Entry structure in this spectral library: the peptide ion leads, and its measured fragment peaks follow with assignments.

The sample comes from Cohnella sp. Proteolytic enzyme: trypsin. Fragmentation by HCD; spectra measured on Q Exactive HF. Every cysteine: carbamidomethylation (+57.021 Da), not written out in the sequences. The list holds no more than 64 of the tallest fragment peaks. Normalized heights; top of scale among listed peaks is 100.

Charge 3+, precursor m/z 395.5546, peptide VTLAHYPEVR
(101.071,7)
(102.056,12) <immonium E>
(103.055,6)
(110.072,32) <immonium H>
(114.092,11)
(116.072,8)
(120.081,74)
(128.107,21)
(129.103,29)
(130.087,19)
(136.076,28) <immonium Y>
(141.066,10)
(143.119,15)
(147.114,19)
(158.093,9) <y1-NH3+>
(159.077,10)
(159.092,6)
(171.114,9)
(173.129,25) <a2+>
(175.119,53) <y1+>
(178.054,12)
(183.114,15) <b2-H2O+>
(185.093,8)
(185.130,6)
(187.071,6)
(187.145,26)
(194.032,6)
(197.130,8)
(200.140,5)
(201.124,15) <b2+>
(209.104,6)
(215.140,13)
(217.262,11)
(227.177,7)
(251.947,16)
(259.109,7)
(260.197,7)
(261.124,25)
(269.956,100)
(272.171,6)
(274.187,19) <y2+>
(279.136,6)
(289.119,22)
(303.519,17)
(322.188,10) <internal LAH>
(385.257,33)
(386.724,10)
(400.708,12) <y6++>
(407.749,7)
(416.299,6)
(421.253,7)
(472.294,7)
(484.327,28)
(500.284,22) <y4+>
(504.281,8)
(542.786,7)
(543.291,18) <y9++>
(563.331,14)
(577.313,14)
(619.325,12)
(622.324,8)
(663.343,17) <y5+>
(800.403,6) <y6+>
(871.446,9) <y7+>
Confidence in the match: almost certain

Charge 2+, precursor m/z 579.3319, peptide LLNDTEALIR
(101.072,4)
(103.494,3)
(110.072,3)
(120.081,6)
(129.103,6)
(130.087,2)
(136.076,10)
(143.118,8)
(147.113,4)
(159.092,3)
(171.113,4)
(175.120,20) <y1+>
(196.145,10)
(197.129,13)
(199.181,91) <a2+>
(212.103,5)
(214.156,18)
(224.140,6)
(225.123,6)
(227.176,31) <b2+>
(228.135,6) <internal LN>
(230.078,6) <internal ND>
(242.150,6)
(288.204,10) <y2+>
(299.172,2)
(303.497,2)
(325.190,3)
(341.219,4) <b3+>
(343.162,3) <internal LND>
(365.188,2)
(367.235,5)
(372.225,2)
(387.272,7)
(401.288,5) <y3+>
(442.714,3)
(451.226,22)
(457.242,3) <y8-H2O++>
(472.326,14) <y4+>
(501.310,3)
(502.301,7)
(561.313,4)
(561.803,2)
(569.816,31)
(577.266,12)
(601.368,16) <y5+>
(631.342,9)
(690.351,4)
(702.416,27) <y6+>
(728.360,6)
(745.386,25)
(756.342,3)
(799.437,3) <y7-H2O+>
(804.393,5)
(817.443,25) <y7+>
(858.470,3)
(901.446,16)
(913.476,5) <y8-H2O+>
(914.459,11) <y8-NH3+>
(915.489,31)
(931.486,100) <y8+>
(942.458,3)
(1027.555,4)
(1044.568,10) <y9+>
(1055.540,3)
Confidence in the match: almost certain

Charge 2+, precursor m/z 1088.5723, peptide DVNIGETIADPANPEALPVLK
(129.102,9) <y1-H2O+>
(133.061,16)
(147.113,13) <y1+>
(187.108,9) <a2+>
(197.129,9) <internal PV>
(200.140,12) <internal NI-CO>
(201.124,6)
(204.098,10)
(215.103,13) <b2+>
(228.136,9) <internal NI>
(229.118,6)
(260.108,6)
(260.197,17) <y2+>
(283.140,8) <internal PAN>
(303.512,27)
(310.213,6) <internal LPV>
(329.146,94) <b3+>
(355.197,6)
(411.223,7) <internal PEAL>
(414.242,18)
(442.230,34) <b4+>
(456.318,100) <y4+>
(499.253,11) <b5+>
(509.231,7)
(525.268,9)
(537.214,11)
(569.405,16) <y5+>
(587.269,10)
(611.276,10)
(628.296,14) <b6+>
(636.283,7)
(640.440,9) <y6+>
(693.351,15)
(701.345,7) <a7+>
(708.324,6)
(711.328,33) <b7-H2O+>
(712.320,16) <b7-NH3+>
(729.342,16) <b7+>
(767.351,7)
(807.383,8)
(808.386,14)
(824.416,24) <b8-H2O+>
(825.408,17) <b8-NH3+>
(837.402,7)
(842.426,7) <b8+>
(843.080,7)
(843.417,8)
(866.536,45) <y8+>
(879.425,7)
(896.443,7) <b9-NH3+>
(980.582,9) <y9+>
(1028.491,6) <b10+>
(1080.541,11)
(1148.671,92) <y11+>
(1187.089,6)
(1263.667,46)
(1264.109,19)
(1265.082,7)
(1334.735,61) <y13+>
(1447.796,13)
(1448.805,15)
(1548.863,17) <y15+>
(1734.941,18) <y17+>
(1735.913,16)
Confidence in the match: highly likely